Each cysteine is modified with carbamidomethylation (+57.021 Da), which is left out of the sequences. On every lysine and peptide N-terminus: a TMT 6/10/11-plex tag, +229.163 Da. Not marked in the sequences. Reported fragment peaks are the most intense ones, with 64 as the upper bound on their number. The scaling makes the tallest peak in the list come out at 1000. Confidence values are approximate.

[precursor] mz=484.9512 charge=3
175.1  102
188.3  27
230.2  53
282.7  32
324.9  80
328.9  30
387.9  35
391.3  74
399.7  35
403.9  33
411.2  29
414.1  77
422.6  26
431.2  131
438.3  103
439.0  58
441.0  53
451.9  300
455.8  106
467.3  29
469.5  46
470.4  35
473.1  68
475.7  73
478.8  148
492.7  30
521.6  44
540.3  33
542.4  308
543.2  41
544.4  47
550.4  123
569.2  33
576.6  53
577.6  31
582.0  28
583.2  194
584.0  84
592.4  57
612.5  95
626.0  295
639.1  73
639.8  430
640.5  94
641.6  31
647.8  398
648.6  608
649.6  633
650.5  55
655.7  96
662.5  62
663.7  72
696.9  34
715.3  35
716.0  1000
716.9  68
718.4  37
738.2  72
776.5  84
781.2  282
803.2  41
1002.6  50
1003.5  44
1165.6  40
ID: ALQIPEVYLR with a sodium ion in place of a proton (+21.982 Da); the site is not settled (low)
Fragment assignments: {"y(1)": 175.1, "y(6)^2": 399.7, "b(3)": 542.4, "b(3) M+1": 543.2, "y(4)": 550.4, "b(8)^2": 583.2, "b(9)^2": 639.8, "b(4)": 655.7, "b(7)": 1002.6, "b(8)": 1165.6}

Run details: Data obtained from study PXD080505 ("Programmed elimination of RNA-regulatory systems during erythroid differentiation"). Species in the dataset: Homo sapiens and Mus musculus. Sample details: material: sorted blood reticulocytes; method: TMT multiplexed, SPS-MS3 with FAIMS; fraction: BPRP fraction 11. The enzyme used for digestion was trypsin. MS2 fragmentation method: CID. Fragment masses are of low resolution, good to about 0.5 m/z.